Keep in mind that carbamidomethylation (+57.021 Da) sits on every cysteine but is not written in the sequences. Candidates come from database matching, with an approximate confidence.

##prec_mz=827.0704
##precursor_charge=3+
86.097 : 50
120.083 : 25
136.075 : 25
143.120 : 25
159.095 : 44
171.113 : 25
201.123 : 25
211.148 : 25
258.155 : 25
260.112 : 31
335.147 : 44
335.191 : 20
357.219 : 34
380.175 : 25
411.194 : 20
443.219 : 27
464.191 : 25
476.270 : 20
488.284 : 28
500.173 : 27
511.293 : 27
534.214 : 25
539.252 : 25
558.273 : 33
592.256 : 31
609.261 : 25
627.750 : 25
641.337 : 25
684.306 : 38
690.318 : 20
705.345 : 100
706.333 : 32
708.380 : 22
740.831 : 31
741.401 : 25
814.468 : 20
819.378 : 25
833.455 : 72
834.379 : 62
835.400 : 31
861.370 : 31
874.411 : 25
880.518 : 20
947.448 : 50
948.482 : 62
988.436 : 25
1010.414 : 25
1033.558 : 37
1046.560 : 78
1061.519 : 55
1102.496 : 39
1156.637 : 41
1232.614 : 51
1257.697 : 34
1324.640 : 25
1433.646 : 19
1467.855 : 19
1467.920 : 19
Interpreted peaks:
y2 +CR: 335.147
y3 +E: 464.191
y4 +Q: 592.256
y5 +L: 705.345
y6 +E: 834.379
y7 +I: 947.448
y8 +V: 1046.560
y9 +W: 1232.614
b9: 819.378
b11 +LE: 1061.519
b13 +WW: 1433.646
y19-H2O^2: 1102.496
imm. L/I: 86.097
imm. F: 120.083
First choice: EQGAGATGFLEWWVIELQECR [secure, 99%]
Mods: only the fixed ones; Formula: C111H163N29O34S; Explained intensity: 34%; Bond coverage: 10 of 20; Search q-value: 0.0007; Order not shown by the fragments: E1-F9, L10-E11, C20-R21

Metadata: The biological material was derived from Homo sapiens. Digestion was done with trypsin. Instrument used: TripleTOF 5600.